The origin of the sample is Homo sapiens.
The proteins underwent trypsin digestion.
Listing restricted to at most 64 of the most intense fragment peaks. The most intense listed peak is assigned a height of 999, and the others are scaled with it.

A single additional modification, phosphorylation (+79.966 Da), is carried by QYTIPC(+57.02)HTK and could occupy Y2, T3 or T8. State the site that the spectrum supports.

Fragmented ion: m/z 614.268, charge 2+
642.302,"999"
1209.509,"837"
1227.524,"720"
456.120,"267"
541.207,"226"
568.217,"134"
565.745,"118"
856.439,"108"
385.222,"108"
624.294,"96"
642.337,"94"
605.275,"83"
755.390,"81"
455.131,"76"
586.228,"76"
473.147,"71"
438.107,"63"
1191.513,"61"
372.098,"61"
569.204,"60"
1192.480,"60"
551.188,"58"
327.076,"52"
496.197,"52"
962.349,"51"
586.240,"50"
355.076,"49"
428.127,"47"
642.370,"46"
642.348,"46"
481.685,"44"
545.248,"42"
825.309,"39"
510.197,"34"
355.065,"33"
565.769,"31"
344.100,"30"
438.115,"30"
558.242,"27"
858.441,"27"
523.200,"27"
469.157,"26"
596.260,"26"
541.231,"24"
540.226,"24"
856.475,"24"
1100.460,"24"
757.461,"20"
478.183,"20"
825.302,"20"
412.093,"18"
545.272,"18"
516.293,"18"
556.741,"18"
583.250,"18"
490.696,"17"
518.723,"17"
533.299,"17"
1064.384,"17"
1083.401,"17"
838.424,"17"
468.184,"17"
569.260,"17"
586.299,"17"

A fit to b2 at 372.098 and y7 at 856.439 is obtained with Y2 and not with T3. Checked against y3 at 385.222, y5 at 642.302 and y7 at 856.439: Y2 fits, no fit for T8. Position of the modification: Y2. Written out: QY(+79.97)TIPC(+57.02)HTK.

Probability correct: 0.99
Assigned peaks: 385.222 is y3; 545.248 is y4; 642.302 is y5; 755.390 is y6; 856.439 is y7; 372.098 is b2; 473.147 is b3; 586.228 is b4; 490.696 is b7^2; 541.207 is b8^2; 624.294 is y5-H2O; 838.424 is y7-H2O; 541.231 is y8-H2O^2; 355.065 is b2-NH3; 455.131 is b3-H2O; 456.120 is b3-NH3; 568.217 is b4-H2O; 569.204 is b4-NH3; 825.302 is b6-H2O; 962.349 is b7-H2O; 481.685 is b7-H2O^2; 1064.384 is b8-NH3; 344.100 is a2; 1227.524 is prec; 496.197 is internal-PC(+57.02)HT